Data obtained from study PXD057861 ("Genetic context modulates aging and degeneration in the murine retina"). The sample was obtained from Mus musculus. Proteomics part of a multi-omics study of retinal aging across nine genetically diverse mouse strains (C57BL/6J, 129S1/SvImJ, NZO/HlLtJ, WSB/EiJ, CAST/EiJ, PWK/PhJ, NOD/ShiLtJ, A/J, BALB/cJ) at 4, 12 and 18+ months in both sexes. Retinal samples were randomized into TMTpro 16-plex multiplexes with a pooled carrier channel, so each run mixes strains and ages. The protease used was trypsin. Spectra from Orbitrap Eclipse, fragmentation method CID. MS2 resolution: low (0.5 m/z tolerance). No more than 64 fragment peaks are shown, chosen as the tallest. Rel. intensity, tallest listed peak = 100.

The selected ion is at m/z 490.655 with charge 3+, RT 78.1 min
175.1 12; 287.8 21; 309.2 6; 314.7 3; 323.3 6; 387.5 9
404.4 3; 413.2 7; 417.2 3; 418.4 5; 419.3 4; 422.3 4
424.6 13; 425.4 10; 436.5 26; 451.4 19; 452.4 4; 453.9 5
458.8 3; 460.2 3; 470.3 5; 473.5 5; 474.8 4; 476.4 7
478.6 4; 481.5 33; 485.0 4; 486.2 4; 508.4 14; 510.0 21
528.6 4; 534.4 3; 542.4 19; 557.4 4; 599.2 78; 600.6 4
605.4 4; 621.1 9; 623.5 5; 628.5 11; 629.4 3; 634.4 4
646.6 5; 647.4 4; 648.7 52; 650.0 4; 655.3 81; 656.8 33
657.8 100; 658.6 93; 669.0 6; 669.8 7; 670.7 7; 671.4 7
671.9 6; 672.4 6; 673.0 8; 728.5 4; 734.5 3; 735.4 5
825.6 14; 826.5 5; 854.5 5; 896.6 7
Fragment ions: 175.1 y_1, 387.5 y_3, 486.2 y_4, 728.5 y_6, 825.6 y_7, 896.6 y_8, 418.4 b_1, 287.8 b_2^2+, 436.5 b_5^2+, 542.4 b_7^2+, 599.2 b_8^2+, 648.7 b_9^2+, 557.4 b_2-NH3, 628.5 b_3-NH3, 629.4 b_3-NH3 isotope, 826.5 y_7 isotope
Likeliest peptide: (tmtpro)-LRAPELVLVR
Match probability: 99%
Not ruled out: none
Modifications: a TMTpro tag on the N-terminus
Formula: C61[13C]7H121N17[15N]2O16
Monoisotopic mass: 1468.9414 Da
Share of listed intensity explained: 31%
Source protein: 1-phosphatidylinositol 4,5-bisphosphate phosphodiesterase delta-3 (Plcd3, Q8K2J0)
Location: 720-729
Neutral mass: 1468.943 Da
Stretches of unproven order: none